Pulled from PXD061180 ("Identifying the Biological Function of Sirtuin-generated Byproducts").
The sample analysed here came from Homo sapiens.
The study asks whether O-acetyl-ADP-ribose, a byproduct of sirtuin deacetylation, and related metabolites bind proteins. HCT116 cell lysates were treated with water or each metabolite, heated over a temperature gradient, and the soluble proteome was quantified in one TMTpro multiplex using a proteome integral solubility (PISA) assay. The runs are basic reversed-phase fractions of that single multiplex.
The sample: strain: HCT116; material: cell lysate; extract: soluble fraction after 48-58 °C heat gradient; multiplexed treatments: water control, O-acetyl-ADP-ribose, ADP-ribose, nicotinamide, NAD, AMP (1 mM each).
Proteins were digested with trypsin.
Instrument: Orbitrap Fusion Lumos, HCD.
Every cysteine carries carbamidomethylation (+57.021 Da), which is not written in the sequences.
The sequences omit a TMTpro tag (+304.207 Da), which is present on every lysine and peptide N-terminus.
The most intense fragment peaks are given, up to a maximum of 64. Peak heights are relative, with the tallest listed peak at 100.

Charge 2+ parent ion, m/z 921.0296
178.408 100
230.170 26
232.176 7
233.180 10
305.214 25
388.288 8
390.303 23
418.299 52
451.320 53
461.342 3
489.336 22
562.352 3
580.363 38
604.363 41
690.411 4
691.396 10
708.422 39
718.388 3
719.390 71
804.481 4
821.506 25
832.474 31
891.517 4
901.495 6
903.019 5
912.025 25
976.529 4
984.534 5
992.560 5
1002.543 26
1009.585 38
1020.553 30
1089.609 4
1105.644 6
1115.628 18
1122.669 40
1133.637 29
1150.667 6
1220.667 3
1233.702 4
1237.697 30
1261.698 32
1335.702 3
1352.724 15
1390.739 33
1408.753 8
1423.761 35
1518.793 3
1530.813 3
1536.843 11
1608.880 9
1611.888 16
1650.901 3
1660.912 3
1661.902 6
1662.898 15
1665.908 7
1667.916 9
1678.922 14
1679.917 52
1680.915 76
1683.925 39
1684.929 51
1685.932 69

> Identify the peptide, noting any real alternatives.
LADDLSTLQEK
Match confidence: very strong, 99%

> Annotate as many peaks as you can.
305.21 whole tag | 390.30 a1 | 418.30 b1 | 451.32 y1 | 461.34 a2 | 489.34 b2 | 562.35 y2-H2O | 580.36 y2 | 604.36 b3 | 690.41 y3-H2O | 691.40 y3-NH3 | 708.42 y3 | 719.39 b4 | 804.48 y4-NH3 | 821.51 y4 | 832.47 b5 | 901.50 b6-H2O | 912.03 parent-H2O^2 | 992.56 y6-NH3 | 1002.54 b7-H2O | 1009.59 y6 | 1020.55 b7 | 1105.64 y7-NH3 | 1115.63 b8-H2O | 1122.67 y7 | 1133.64 b8 | 1220.67 y8-NH3 | 1233.70 a9 | 1237.70 y8 | 1261.70 b9 | 1335.70 y9-NH3 | 1352.72 y9 | 1390.74 b10 | 1423.76 y10

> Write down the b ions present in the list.
b1, b2, b3, b4, b5, b7, b8, b9 and b10.

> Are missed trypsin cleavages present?
Zero.

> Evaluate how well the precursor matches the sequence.
Computed m/z 921.0292, giving +0.4 ppm error.